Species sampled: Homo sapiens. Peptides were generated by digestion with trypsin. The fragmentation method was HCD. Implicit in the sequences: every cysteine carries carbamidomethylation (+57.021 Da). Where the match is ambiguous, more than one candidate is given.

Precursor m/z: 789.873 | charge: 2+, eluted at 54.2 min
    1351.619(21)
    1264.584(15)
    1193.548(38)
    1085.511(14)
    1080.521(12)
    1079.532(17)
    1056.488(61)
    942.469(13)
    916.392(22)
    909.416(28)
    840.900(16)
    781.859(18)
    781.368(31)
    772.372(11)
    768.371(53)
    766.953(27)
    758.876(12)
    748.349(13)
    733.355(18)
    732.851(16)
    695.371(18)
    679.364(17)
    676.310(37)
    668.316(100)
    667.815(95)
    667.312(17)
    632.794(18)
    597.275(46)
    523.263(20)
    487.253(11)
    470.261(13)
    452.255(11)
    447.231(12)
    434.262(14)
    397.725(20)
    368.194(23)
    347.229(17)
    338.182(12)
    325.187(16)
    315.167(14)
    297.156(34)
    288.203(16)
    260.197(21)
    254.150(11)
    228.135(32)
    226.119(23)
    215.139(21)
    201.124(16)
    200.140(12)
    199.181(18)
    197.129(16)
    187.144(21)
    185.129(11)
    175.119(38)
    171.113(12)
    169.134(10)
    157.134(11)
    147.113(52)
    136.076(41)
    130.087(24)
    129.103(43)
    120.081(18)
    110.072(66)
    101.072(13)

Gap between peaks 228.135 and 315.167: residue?
A residue mass of 87.032, that of serine (S), matches the observed gap of 87.032.

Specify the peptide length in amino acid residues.
The peptide is 15 residues long.

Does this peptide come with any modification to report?
Yes. Present: carbamylation on the N-terminus.

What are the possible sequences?
[+43.0058]-AISAHFDDSSASSLK [99%]

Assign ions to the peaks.
147.113 y1 | 260.197 y2 | 347.229 y3 | 434.262 y4 | 679.364 y7 | 909.416 y9 | 1056.488 y10 | 1193.548 y11 | 597.275 y11 2+ | 1264.584 y12 | 632.794 y12 2+ | 1351.619 y13 | 676.310 y13 2+ | 732.851 y14 2+ | 228.135 b2 | 315.167 b3 | 523.263 b5 | 129.103 y1-H2O | 130.087 y1-NH3 | 667.312 y13-H2O 2+ | 297.156 b3-H2O | 368.194 b4-H2O | 200.140 a2 | 781.368 parent-NH3 2+ | 201.124 int. IS | 110.072 H immonium | 120.081 F immonium | 733.355 y14 2+ iso1

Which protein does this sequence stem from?
Core histone macro-H2A.2 (MACROH2A2, Q9P0M6), residues 333 to 347.